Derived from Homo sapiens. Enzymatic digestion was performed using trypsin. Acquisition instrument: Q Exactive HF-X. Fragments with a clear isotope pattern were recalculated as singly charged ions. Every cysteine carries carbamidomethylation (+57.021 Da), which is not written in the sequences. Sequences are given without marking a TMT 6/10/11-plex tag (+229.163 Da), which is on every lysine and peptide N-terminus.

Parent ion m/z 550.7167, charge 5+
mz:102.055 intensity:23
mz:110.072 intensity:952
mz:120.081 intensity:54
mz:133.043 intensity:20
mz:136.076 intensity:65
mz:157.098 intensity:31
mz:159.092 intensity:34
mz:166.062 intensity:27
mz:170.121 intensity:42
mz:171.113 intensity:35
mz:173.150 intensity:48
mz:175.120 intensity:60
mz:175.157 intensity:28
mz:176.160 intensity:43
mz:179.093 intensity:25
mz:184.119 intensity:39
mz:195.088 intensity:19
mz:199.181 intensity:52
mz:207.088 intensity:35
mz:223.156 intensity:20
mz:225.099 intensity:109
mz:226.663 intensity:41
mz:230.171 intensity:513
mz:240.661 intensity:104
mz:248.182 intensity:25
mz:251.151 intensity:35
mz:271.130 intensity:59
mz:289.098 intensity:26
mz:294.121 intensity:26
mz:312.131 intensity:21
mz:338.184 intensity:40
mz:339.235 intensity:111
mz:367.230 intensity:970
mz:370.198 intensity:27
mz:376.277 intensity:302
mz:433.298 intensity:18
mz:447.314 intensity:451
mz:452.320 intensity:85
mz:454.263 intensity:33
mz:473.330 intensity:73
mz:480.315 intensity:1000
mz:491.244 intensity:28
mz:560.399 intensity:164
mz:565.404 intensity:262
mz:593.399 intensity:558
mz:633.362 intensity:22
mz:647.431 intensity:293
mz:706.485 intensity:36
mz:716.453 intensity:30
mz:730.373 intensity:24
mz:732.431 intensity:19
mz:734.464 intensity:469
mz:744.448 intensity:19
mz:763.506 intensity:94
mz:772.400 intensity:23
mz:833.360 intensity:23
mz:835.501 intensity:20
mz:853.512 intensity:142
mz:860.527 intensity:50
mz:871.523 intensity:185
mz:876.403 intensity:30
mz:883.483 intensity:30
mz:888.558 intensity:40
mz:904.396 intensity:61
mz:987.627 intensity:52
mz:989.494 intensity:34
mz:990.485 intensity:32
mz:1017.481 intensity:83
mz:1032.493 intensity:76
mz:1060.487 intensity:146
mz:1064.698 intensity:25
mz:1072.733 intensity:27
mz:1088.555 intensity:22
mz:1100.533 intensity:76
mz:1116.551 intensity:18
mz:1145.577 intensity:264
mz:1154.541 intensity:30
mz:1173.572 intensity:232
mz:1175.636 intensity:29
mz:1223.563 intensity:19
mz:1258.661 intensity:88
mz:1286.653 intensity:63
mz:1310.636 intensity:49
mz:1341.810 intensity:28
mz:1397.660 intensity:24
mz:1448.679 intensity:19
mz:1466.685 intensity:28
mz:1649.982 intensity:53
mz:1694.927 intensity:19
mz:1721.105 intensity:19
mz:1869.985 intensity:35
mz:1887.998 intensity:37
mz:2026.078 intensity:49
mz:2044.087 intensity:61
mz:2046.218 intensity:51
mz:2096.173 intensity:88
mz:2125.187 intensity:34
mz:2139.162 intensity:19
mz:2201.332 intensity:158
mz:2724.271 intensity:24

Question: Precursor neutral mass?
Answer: Using (m/z − 1.00728) × 5, the mass is 2748.547 Da.

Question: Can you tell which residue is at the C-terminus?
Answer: Lysine, i.e. K.

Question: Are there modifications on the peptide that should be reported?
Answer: The answer is no.

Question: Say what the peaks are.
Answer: 376.277 y1+ +K; 447.314 y2+ +A; 560.399 y3+ +I; 647.431 y4+ +S; 734.464 y5+ +S; 871.523 y6+ +H; 1887.998 y16+; 2044.087 y18+ +GV; 367.230 b1+ +H; 184.119 b1++; 480.315 b2+ +L; 240.661 b2++; 593.399 b3+ +L; 706.485 b4+ +I; 763.506 b5+ +G; 1694.927 b14+; 883.483 b15++ +A; 716.453 y5-H2O+; 853.512 y6-H2O+; 1869.985 y16-H2O+; 2026.078 y18-H2O+; 2139.162 y19-H2O+; 339.235 a1+; 452.320 a2+; 565.404 a3+; 157.098 internal GV; 171.113 internal IG; 207.088 internal HS-H2O; 223.156 internal IH-CO; 225.099 internal HS; 251.151 internal IH; 289.098 internal CGA; 294.121 internal HSS-H2O; 312.131 internal HSS; 338.184 internal IHS; 110.072 imm H; 133.043 imm C(cam); 230.171 intact tag

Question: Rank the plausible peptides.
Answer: {"HLLIGVSSDRGLCGAIHSSIAK": 0.99}